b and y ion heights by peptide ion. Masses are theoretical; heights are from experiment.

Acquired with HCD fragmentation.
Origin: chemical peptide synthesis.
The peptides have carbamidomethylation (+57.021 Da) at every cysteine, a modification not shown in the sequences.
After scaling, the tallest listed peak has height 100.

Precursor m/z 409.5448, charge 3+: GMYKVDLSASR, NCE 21
175.119 2 y1
189.069 9 b2
210.614 7 y4 2+
262.151 13 y2
333.188 26 y3
347.665 1 b6 2+
404.207 4 b7 2+
420.220 46 y4
438.251 12 y8 2+
519.783 100 y9 2+
533.304 5 y5
579.296 1 b5
648.331 11 y6
694.323 24 b6
747.400 24 y7
807.407 12 b7

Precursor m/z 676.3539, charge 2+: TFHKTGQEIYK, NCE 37
147.113 70 y1
310.176 88 y2
386.182 67 b3
423.260 7 y3
465.227 12 b8 2+
514.277 9 b4
521.769 8 b9 2+
552.303 93 y4
615.325 7 b5
737.383 32 y6
800.405 10 b7
838.430 100 y7
929.448 24 b8
966.525 80 y8
1042.532 8 b9
1103.584 13 y9

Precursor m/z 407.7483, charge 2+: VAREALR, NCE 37
171.113 16 b2
175.119 100 y1
288.203 5 y2
327.214 15 b3
358.214 14 y6 2+
359.240 22 y3
456.257 13 b4
488.283 28 y4
527.294 34 b5
640.378 15 b6

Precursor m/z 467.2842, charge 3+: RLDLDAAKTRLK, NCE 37
147.113 3 y1
259.176 1 y4 2+
260.197 3 y2
270.192 4 b2
307.169 1 b5 2+
323.224 6 y5 2+
358.742 8 y6 2+
385.219 53 b3
394.261 8 y7 2+
416.298 5 y3
451.775 1 y8 2+
498.303 25 b4
508.317 1 y9 2+
517.346 67 y4
570.828 2 b10 2+
613.330 100 b5
645.441 37 y5
684.367 26 b6
716.478 18 y6
755.405 8 b7
787.515 7 y7
902.542 3 y8

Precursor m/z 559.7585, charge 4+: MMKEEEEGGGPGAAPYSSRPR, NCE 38
175.119 16 y1
272.172 12 y2
386.872 27 y11 3+
431.730 49 y7 2+
467.249 30 y8 2+
502.767 23 y9 2+
520.226 5 b4
531.278 100 y10 2+
579.804 39 y11 2+
602.337 5 y5
608.315 12 y12 2+
636.826 12 y13 2+
649.268 4 b5
665.337 23 y14 2+
729.858 8 y15 2+
765.400 3 y6
794.379 5 y16 2+
858.900 6 y17 2+
862.453 20 y7
923.422 5 y18 2+

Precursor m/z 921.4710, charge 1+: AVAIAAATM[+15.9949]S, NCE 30
171.113 20 b2
242.150 100 b3
253.085 57 y2
354.133 72 y3
355.234 54 b4
425.170 22 y4
426.271 75 b5
496.207 25 y5
497.308 84 b6
567.244 17 y6
568.345 27 b7
669.393 12 b8
680.328 4 y7
751.365 1 y8
816.428 2 b9

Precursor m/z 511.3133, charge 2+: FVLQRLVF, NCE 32
166.086 10 y1
247.144 20 b2
265.155 2 y2
322.698 6 b5 2+
379.240 2 b6 2+
534.340 6 y4
644.388 11 b5
662.398 22 y5
757.472 12 b6
775.482 100 y6
856.540 6 b7
874.551 11 y7